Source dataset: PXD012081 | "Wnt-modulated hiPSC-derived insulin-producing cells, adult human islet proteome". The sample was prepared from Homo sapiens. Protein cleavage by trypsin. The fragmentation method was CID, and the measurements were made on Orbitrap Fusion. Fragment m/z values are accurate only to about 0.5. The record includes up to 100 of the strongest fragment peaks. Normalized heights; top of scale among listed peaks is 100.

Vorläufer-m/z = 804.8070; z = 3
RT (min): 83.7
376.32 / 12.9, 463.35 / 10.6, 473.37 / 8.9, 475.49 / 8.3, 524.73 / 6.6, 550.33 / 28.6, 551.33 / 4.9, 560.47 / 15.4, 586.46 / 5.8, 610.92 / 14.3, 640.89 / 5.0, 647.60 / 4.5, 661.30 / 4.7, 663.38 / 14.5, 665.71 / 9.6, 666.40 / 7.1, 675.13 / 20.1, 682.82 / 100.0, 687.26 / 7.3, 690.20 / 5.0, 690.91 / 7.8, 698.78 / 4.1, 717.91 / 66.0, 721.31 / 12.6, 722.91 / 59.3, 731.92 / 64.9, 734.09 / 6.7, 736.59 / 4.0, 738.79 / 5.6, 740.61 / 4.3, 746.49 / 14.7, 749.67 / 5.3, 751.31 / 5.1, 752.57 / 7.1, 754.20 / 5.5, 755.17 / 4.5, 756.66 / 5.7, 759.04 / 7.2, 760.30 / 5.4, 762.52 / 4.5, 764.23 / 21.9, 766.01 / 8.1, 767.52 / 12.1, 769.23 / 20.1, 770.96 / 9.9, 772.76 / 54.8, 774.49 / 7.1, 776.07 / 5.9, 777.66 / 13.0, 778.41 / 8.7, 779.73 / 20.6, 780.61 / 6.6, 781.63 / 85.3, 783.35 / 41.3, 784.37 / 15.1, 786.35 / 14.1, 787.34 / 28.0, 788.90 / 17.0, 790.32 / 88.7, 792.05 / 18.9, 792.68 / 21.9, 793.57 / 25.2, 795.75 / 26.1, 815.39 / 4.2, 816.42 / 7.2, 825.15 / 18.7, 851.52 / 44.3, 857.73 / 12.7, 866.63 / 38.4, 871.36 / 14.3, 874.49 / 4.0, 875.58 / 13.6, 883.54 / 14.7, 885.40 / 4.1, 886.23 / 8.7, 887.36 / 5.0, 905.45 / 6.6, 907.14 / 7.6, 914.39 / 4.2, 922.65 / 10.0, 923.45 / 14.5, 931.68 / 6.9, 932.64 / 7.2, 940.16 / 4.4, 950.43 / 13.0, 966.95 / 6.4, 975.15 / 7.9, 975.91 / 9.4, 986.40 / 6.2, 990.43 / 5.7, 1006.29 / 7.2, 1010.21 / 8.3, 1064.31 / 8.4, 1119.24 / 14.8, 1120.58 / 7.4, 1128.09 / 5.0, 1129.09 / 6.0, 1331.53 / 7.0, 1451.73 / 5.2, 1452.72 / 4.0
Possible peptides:
1. [TMT6plex]-TK[TMT6plex]FNVATQNVSTLSSK[TMT6plex] | 0.99
Chemical formula: C98[13C]12H185N24[15N]3O32 | Error: -0.0 ppm | Intensity explained: 39% | Bonds covered: 12 of 15 | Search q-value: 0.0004 | From protein: Sentrin-specific protease 5 (SENP5, Q96HI0) | Organism: Homo sapiens
Matched peaks: {"y1": 376.32, "y2": 463.35, "b4(2+)": 475.49, "y3": 550.33, "y3 isotope": 551.33, "b6(2+)": 560.47, "b7(2+)": 610.92, "y4": 663.38, "b8(2+)": 675.13, "y11(2+)": 682.82, "b9-H2O(2+)": 722.91, "b9(2+)": 731.92, "y5": 764.23, "b10(2+)": 781.63, "b11(2+)": 825.15, "y6": 851.52, "b12-H2O(2+)": 866.63, "b12(2+)": 875.58, "y7": 950.43, "b14(2+)": 975.91, "b15-H2O(2+)": 1010.21}